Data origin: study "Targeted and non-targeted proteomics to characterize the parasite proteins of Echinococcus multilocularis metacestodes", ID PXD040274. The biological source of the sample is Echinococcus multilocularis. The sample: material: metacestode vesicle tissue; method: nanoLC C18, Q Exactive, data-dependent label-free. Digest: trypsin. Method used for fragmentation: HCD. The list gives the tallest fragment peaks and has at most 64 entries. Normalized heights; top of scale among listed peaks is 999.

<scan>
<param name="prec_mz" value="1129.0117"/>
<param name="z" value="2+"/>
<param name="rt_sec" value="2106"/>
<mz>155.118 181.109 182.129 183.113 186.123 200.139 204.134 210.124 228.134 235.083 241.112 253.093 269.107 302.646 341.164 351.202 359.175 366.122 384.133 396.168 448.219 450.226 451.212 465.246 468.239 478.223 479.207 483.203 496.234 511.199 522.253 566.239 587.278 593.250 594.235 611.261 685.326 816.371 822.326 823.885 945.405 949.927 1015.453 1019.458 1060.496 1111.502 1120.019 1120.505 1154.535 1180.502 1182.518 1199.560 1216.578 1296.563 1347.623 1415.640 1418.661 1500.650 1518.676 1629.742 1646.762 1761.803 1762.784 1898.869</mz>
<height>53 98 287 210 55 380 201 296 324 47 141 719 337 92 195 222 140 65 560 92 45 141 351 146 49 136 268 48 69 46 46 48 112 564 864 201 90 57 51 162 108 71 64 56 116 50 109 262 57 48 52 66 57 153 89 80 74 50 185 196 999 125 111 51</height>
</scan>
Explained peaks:
| m/z | ion |
|---|---|
| 1646.762 | y14 |
| 594.235 | b5-NH3 |
| 253.093 | int(HD) |
| 593.250 | b5-H2O |
| 384.133 | int(MHD) |
| 200.139 | a2 |
| 269.107 | int(MH) |
| 228.134 | b2 |
| 210.124 | b2-H2O |
| 479.207 | b4-NH3 |
| 1120.505 | precursor-NH3²⁺ |
| 351.202 | y3 |
| 611.261 | b5 |
| 204.134 | y2 |
| 341.164 | b3-H2O |
| 823.885 | y14²⁺ |
| 465.246 | y4 |
| 241.112 | int(MH-CO) |
| 359.175 | b3 |
| 478.223 | b4-H2O |
| 1761.803 | y15 |
| 1060.496 | y9 |
| 587.278 | int(PMAMR) |
| 1120.019 | precursor-H2O²⁺ |
| 945.405 | b16-NH3²⁺ |
| 685.326 | y6 |
| 1347.623 | y11 |
| 1418.661 | y12 |
| 949.927 | y16²⁺ |
| 496.234 | b4 |
| 1199.560 | y10-NH3 |
| 1015.453 | y17²⁺ |
| 816.371 | y7 |
| 186.123 | y2-H2O |
| 822.326 | b7-NH3 |
| 1898.869 | y16 |
| 468.239 | a4 |
| 1180.502 | b10-NH3 |
| 483.203 | int(VMHD) |
| 448.219 | y4-NH3 |
Top candidate: QVMHDPMAMRPFMGYNFGK
Probability correct: 0.99
Modified residues: none | Elemental formula: C100H149N27O25S4 | Precursor error: -0.5 ppm | Bond coverage: 12 of 18 | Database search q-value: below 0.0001 | Measured neutral mass: 2256.009 Da | Order not fixed by the main ion series: Q1-V2, P6-M7, M9-R10, P11-F12, G14-Y15, G18-K19